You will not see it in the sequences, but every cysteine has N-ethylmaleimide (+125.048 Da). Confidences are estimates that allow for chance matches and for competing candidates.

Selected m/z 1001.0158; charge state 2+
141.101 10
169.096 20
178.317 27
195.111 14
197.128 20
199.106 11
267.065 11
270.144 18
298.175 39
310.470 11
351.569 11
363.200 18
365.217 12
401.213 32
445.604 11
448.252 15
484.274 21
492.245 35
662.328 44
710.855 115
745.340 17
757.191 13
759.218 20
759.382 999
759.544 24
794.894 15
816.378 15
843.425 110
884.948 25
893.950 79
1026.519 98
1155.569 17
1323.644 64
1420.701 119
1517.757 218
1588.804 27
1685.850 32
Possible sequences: {"ITTPAPPPAEPIAGSAEPER": "very high, 99%"}
Error: -2.2 ppm | Bond coverage: 11 of 19 | Source protein: Zn(2)-C6 fungal-type domain-containing protein (AAT19DRAFT_13270, A0A2T0AE22) | Species: Rhodotorula toruloides
Explained peaks: 141.10 is int. PA-CO, 169.10 is int. PA, 195.11 is int. PP, 197.13 is b2-H2O, 199.11 is int. TP, 270.14 is int. TPA, 298.18 is b3-H2O, 363.20 is int. PAPP, 401.21 is y3, 484.27 is b5, 492.25 is int. PPPAE, 662.33 is y13++, 710.86 is y14++, 745.34 is y7, 759.38 is y15++, 794.89 is y16++, 816.38 is y8, 843.43 is y17++, 884.95 is y18-H2O++, 893.95 is y18++, 1026.52 is y10, 1155.57 is y11, 1323.64 is y13, 1420.70 is y14, 1517.76 is y15, 1588.80 is y16, 1685.85 is y17

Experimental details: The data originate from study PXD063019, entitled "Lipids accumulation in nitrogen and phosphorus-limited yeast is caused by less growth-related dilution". The study's record names Yarrowia lipolytica and Rhodotorula toruloides. Sample conditions: strain: IFO0880; material: cells; method: label-free data-dependent acquisition, Orbitrap Fusion Lumos. Enzymatic digestion was performed using trypsin. Ion dissociation was performed by HCD.